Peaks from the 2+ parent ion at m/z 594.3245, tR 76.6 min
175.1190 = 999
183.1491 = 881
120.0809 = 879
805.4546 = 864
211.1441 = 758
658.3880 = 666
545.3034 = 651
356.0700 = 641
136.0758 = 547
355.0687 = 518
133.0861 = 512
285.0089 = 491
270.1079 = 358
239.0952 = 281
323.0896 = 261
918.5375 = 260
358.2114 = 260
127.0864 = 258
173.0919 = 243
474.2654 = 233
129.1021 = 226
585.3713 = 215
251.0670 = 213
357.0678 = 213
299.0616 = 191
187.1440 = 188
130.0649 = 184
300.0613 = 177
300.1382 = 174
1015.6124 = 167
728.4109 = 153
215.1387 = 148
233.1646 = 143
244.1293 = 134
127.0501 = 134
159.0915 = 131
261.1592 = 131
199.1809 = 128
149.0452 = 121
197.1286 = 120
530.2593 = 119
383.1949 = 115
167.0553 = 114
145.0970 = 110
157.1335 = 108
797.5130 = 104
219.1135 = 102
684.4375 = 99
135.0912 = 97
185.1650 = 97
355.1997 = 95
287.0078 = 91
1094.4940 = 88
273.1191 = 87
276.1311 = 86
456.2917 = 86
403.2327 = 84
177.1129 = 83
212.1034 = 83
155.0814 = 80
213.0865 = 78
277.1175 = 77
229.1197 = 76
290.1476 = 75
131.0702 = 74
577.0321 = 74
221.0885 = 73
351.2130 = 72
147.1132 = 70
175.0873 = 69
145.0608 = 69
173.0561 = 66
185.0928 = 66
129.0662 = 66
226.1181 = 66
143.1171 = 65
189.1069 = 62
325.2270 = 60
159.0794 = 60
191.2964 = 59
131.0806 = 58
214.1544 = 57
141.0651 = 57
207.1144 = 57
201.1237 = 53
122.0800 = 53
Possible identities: {"GDPLFLAALDR": "almost certain"}
Mods: none | Cleavages seen: 9 of 10 | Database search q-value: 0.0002 | Precursor neutral mass: 1186.634 Da | Order not shown by the fragments: G1-D2
Identified fragments:
* 175.1190 = y1+
* 120.0809 = imm. F
* 805.4546 = y7+
* 658.3880 = y6+
* 545.3034 = y5+
* 270.1079 = b3+
* 918.5375 = y8+
* 358.2114 = internal PLF
* 474.2654 = y4+
* 530.2593 = b5+
* 383.1949 = b4+
* 355.1997 = a4+
* 273.1191 = y2-NH3+
* 403.2327 = y3+
* 290.1476 = y2+
* 145.0608 = a2+
* 173.0561 = b2+

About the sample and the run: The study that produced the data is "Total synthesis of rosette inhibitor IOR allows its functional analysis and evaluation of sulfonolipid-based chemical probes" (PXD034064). The peptides result from digestion with trypsin.